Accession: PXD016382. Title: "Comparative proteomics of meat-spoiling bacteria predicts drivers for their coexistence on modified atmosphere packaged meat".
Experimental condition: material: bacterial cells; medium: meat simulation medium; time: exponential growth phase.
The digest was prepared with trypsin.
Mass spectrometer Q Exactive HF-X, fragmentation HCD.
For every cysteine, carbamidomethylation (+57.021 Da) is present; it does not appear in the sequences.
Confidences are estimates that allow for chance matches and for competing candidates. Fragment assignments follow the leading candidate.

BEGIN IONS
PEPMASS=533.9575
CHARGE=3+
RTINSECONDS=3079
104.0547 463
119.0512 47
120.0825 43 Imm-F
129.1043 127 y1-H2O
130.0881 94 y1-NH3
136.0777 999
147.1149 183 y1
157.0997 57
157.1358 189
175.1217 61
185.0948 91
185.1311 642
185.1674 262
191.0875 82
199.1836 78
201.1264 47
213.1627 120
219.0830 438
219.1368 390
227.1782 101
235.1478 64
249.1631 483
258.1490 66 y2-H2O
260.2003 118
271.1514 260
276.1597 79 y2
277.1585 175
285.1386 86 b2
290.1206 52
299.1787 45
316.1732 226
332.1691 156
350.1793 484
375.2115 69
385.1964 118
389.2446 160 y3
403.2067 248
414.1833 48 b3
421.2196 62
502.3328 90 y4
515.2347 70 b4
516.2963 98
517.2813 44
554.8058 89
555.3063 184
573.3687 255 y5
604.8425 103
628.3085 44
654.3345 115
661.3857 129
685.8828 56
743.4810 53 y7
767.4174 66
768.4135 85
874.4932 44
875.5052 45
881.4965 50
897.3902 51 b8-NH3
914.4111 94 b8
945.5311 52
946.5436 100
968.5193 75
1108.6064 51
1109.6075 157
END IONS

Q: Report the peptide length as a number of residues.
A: It contains 14 residues.

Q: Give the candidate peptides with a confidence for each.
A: FHETLNDGLAILEK
Posterior probability: 0.99